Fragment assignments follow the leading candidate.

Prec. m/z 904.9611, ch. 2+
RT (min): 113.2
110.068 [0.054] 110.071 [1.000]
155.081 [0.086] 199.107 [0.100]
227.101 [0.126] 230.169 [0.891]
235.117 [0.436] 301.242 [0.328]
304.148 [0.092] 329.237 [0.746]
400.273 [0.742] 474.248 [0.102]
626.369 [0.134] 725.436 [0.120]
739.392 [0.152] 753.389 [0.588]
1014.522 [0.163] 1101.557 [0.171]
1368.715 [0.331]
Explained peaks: y3 +PTS at 304.148, b1 +[TMT6plex]-V at 329.237, b2 +A at 400.273, b4 +PE at 626.369, b5 +V at 725.436, b8 +SSD at 1014.522, b9 +S at 1101.557, b12 +PGL at 1368.715, b13++ +H at 753.389, a1 at 301.242, internal PG at 155.081, internal PT at 199.107, internal PE at 227.101, internal HP at 235.117, Imm-H at 110.071, intact tag at 230.169
Putative IDs:
- [TMT6plex]-VAPEVSSDSPGLHPTS 0.99
Precursor mass error: -4.3 ppm
Cleavages seen: 8 of 15
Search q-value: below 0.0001
From protein: Mitochondrial tRNA-specific 2-thiouridylase 1 (Trmu, B1WC37)
Location: 426-441
Protein's organism: Rattus norvegicus
Observed mass: 1807.908 Da

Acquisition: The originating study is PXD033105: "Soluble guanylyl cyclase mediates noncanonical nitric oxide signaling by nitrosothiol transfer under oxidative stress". Species in the dataset: Mus musculus and Rattus norvegicus. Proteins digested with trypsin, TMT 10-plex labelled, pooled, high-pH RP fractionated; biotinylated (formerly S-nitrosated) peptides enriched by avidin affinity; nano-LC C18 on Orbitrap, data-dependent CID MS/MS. Digestion: trypsin. Mass spectrometer: Q Exactive HF.